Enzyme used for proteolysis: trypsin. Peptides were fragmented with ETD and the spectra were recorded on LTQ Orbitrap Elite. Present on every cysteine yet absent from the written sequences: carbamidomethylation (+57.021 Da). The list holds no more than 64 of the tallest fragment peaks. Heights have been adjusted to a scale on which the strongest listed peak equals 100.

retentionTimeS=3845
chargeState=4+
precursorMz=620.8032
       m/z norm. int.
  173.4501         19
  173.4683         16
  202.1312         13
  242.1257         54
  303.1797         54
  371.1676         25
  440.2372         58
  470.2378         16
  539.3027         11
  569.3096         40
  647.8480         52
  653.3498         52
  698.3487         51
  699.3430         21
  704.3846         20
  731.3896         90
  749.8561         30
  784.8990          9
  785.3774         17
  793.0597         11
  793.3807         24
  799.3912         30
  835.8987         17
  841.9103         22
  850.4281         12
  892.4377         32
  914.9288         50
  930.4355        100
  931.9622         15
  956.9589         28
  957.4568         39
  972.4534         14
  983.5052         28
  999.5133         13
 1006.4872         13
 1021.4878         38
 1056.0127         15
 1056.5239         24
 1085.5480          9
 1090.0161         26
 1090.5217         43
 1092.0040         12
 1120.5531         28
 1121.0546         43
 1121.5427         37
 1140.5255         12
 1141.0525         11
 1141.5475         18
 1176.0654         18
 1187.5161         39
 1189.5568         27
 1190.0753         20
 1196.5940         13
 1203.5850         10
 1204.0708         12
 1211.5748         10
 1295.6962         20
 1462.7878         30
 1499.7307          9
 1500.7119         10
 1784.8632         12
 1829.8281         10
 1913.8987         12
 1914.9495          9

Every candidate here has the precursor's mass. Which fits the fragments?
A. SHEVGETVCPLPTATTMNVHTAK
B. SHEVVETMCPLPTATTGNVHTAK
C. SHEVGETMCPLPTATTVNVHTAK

Candidate B.

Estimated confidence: 99%
Identified fragments: 202.1312 [z2+], 242.1257 [c2+], 303.1797 [z3+], 371.1676 [c3+], 440.2372 [z4+], 470.2378 [c4+], 539.3027 [z5+], 569.3096 [c5+], 647.8480 [z13++], 653.3498 [z6+], 698.3487 [c6+], 699.3430 [c12++], 749.8561 [c13++], 785.3774 [c14++], 793.0597 [z22+++], 799.3912 [c7+], 835.8987 [c15++], 841.9103 [z16++], 892.4377 [z17++], 914.9288 [c17++], 930.4355 [c8+], 956.9589 [z18++], 957.4568 [z18++ isotope], 983.5052 [z10+], 1006.4872 [z19++], 1021.4878 [c19++], 1056.0127 [z20++], 1090.0161 [c20++], 1090.5217 [c20++ isotope], 1120.5531 [z21++], 1121.0546 [z21++ isotope], 1140.5255 [c21++], 1176.0654 [c22++], 1187.5161 [c10+], 1295.6962 [z13+H+], 1784.8632 [z17+H+]